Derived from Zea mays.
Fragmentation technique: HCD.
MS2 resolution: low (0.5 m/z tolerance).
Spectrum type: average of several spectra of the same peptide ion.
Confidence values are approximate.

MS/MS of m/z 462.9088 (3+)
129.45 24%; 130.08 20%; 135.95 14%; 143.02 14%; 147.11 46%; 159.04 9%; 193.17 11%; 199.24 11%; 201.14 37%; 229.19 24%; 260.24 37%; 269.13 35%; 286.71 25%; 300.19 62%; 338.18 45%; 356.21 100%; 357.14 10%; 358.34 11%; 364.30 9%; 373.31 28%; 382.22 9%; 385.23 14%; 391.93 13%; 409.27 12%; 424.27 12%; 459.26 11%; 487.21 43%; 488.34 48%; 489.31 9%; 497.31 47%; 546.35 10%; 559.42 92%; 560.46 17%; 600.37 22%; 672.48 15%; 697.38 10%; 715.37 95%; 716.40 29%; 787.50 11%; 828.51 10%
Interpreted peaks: {"147.11": "y1", "201.14": "b2-H2O", "260.24": "y2", "338.18": "b3-H2O", "356.21": "b3", "357.14": "b3 iso1", "358.34": "b6++", "373.31": "y3", "459.26": "a4", "487.21": "b4", "488.34": "y4", "489.31": "y4 iso1", "559.42": "y5", "560.46": "y5 iso1", "600.37": "b5", "672.48": "y6", "715.37": "b6", "716.40": "b6 iso1", "787.50": "y7", "828.51": "b7"}
Candidate: SMHMLDIADLIK [confident, 99%]
Chemical formula: C60H103N15O18S2